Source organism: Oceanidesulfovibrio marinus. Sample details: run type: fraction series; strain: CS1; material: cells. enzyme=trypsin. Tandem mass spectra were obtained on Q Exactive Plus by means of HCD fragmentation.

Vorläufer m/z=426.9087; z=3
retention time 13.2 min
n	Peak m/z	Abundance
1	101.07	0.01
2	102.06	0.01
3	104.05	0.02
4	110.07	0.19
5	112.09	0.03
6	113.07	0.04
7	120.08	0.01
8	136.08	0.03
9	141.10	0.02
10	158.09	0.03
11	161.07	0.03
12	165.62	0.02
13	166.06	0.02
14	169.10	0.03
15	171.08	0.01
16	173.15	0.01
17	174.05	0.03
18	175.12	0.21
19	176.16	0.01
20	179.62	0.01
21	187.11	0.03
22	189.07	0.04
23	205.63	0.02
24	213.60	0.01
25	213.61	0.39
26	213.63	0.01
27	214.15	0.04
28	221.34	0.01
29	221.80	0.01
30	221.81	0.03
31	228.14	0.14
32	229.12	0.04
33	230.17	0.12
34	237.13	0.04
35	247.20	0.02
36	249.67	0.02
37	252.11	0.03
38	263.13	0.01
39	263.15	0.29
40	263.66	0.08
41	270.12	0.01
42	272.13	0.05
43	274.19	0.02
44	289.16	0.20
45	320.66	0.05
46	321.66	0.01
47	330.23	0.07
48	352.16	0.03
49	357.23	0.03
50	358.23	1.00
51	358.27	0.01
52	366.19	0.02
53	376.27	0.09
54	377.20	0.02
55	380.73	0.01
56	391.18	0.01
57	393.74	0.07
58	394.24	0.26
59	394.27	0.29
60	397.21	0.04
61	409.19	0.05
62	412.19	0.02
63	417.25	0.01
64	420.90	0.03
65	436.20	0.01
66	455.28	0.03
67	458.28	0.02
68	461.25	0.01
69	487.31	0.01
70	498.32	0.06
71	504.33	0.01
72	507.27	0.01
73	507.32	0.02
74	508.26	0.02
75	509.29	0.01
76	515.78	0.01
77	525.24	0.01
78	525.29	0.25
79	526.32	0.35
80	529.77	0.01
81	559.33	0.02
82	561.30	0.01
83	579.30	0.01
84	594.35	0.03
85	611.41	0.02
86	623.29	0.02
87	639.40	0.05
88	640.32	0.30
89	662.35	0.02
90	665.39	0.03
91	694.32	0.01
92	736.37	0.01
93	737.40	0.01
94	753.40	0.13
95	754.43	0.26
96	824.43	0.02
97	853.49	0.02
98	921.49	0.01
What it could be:
1. [+229.1629]-QPALDVHNR - very high, 99%
Mods: a TMT 6/10/11-plex tag on the N-terminus | Error: -0.0 ppm | Backbone bonds with an ion: 8 of 8 | Protein: Methionyl-tRNA formyltransferase (fmt, A0A6P1ZLD5) | Position in protein: 211-219 | Taxon: Oceanidesulfovibrio marinus | Order not shown by the fragments: none
Fragment matches:
m/z 175.12: y_1+
m/z 289.16: y_2+
m/z 213.61: y_3++
m/z 525.29: y_4+
m/z 263.15: y_4++
m/z 640.32: y_5+
m/z 320.66: y_5++
m/z 753.40: y_6+
m/z 377.20: y_6++
m/z 824.43: y_7+
m/z 921.49: y_8+
m/z 461.25: y_8++
m/z 358.23: b_1+
m/z 455.28: b_2+
m/z 526.32: b_3+
m/z 639.40: b_4+
m/z 754.43: b_5+
m/z 853.49: b_6+
m/z 158.09: y_1-NH3+
m/z 272.13: y_2-NH3+
m/z 409.19: y_3-NH3+
m/z 507.27: y_4-H2O+
m/z 508.26: y_4-NH3+
m/z 623.29: y_5-NH3+
m/z 736.37: y_6-NH3+
m/z 509.29: b_3-NH3+
m/z 737.40: b_5-NH3+
m/z 330.23: a_1+
m/z 498.32: a_3+
m/z 611.41: a_4+
m/z 420.90: p-H2O+++
m/z 141.10: internal PA-CO
m/z 169.10: internal PA
m/z 229.12: internal LD
m/z 237.13: internal VH
m/z 252.11: internal HN
m/z 352.16: internal DVH
m/z 397.21: internal PALD
m/z 101.07: immonium Q
m/z 110.07: immonium H
m/z 112.09: immonium R-NH3
m/z 230.17: cleaved tag